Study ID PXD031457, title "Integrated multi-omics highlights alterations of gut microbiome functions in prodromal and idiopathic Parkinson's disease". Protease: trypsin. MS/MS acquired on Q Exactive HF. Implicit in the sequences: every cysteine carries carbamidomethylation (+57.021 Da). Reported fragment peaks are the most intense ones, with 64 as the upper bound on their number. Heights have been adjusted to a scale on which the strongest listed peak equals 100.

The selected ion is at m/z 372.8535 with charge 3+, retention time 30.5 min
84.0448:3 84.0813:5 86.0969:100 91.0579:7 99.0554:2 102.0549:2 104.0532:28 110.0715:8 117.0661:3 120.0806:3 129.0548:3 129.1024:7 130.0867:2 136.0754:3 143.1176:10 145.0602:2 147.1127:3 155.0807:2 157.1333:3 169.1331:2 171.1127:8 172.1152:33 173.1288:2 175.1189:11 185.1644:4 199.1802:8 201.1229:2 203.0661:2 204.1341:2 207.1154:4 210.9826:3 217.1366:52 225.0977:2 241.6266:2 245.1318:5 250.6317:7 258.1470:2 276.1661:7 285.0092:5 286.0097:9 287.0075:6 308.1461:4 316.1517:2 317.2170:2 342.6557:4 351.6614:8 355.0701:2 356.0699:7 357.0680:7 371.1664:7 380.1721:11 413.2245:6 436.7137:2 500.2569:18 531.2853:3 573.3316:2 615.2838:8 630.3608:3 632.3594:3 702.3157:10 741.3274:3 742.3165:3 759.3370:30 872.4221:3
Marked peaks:
86.0969 → immonium L/I
104.0532 → immonium M
110.0715 → immonium H
117.0661 → GS-CO internal
143.1176 → LG-CO internal
145.0602 → GS internal
171.1127 → LG internal
175.1189 → y1
203.0661 → SD internal
207.1154 → y3 2+
217.1366 → a2
225.0977 → SH internal
241.6266 → y4-H2O 2+
245.1318 → b2
250.6317 → y4 2+
276.1661 → y2
308.1461 → y5 2+
342.6557 → y6-H2O 2+
351.6614 → y6 2+
371.1664 → y7-H2O 2+
380.1721 → y7 2+
413.2245 → y3
436.7137 → y8 2+
500.2569 → y4
615.2838 → y5
702.3157 → y6
741.3274 → y7-H2O
742.3165 → y7-NH3
759.3370 → y7
872.4221 → y8
Peptide call: MILGSDSHTR, probability 0.99
Mods: none; Matched intensity: 71%; Bond coverage: 8 of 9; Observed mass: 1115.539 Da; Order taken from the database: M1-I2